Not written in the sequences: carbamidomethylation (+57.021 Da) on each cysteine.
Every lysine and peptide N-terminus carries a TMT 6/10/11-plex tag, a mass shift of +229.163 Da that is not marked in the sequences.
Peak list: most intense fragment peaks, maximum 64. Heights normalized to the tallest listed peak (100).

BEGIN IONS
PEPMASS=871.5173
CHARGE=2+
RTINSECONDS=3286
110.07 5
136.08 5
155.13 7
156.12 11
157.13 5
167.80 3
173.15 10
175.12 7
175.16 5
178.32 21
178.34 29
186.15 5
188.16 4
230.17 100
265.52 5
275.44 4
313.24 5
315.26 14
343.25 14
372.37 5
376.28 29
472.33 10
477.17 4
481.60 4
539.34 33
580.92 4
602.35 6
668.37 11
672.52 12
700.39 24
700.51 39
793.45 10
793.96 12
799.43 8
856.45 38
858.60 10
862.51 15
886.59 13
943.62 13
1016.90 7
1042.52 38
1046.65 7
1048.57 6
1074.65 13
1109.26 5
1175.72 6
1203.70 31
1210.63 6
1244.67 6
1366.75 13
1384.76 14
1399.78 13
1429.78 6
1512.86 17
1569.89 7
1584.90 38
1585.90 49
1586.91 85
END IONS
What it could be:
  LKWGMEYK 0.99
Mods: only the fixed ones
Bonds covered: 7 of 7
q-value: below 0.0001
Protein match: Small nuclear ribonucleoprotein F (SNRPF, P62306)
Residues: 23-30
Protein's organism: Homo sapiens
Fragment ions:
mz,ion
136.08,immonium Y
230.17,whole tag
315.26,a1
343.25,b1
376.28,y1
539.34,y2
602.35,b6^2
672.52,a2
700.39,y7^2
700.51,b2
799.43,y4
856.45,y5
858.60,a3
862.51,p-H2O^2
886.59,b3
943.62,b4
1042.52,y6
1074.65,b5
1203.70,b6
1366.75,b7
1399.78,y7

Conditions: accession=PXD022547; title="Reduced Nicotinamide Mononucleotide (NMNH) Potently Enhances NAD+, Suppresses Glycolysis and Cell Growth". Taxonomy: Homo sapiens. Experimental condition: material: cultured cells. The sample was digested using trypsin. Instrument: Orbitrap Fusion Lumos; fragmentation: HCD.